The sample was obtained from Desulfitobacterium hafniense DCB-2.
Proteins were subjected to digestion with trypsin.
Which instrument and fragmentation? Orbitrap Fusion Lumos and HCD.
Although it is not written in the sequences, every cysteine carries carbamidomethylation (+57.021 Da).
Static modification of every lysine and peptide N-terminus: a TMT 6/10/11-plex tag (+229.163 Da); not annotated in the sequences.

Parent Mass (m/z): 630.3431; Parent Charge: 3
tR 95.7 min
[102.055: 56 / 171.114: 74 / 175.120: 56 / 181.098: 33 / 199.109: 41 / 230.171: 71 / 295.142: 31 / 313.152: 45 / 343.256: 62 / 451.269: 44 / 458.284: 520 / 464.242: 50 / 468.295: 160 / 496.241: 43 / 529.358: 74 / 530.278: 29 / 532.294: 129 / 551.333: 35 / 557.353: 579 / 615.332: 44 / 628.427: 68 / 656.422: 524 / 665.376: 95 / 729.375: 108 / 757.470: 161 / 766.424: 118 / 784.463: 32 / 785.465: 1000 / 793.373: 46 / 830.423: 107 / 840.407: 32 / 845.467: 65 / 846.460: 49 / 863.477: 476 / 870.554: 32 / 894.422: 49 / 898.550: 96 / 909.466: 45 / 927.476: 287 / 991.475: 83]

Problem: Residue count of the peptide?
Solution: It contains 14 residues.

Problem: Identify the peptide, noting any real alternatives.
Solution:
#1 LDVVEIPTNM(+15.99)PM(+15.99)IR | 99%

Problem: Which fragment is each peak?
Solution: 102.055: E immonium; 171.114: int. PT-CO; 175.120: y1; 181.098: int. PT-H2O; 199.109: int. PT; 230.171: tag ion; 295.142: int. PTN-H2O; 313.152: int. PTN; 343.256: b1; 458.284: b2; 464.242: y8-CH4SO²⁺; 468.295: y4-CH4SO; 496.241: y8²⁺; 529.358: a3; 532.294: y4; 557.353: b3; 615.332: y5-CH4SO; 628.427: a4; 656.422: b4; 729.375: y6-CH4SO; 757.470: a5; 785.465: b5; 793.373: y6; 830.423: y7-CH4SO; 870.554: a6; 894.422: y7; 898.550: b6; 927.476: y8-CH4SO; 991.475: y8

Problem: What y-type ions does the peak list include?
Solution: y1, y4, y6, y7 and y8.

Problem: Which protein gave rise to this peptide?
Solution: Protein translocase subunit SecA (secA, Q24MT3), residues 386 to 399.

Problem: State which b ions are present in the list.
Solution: b1, b2, b3, b4, b5 and b6.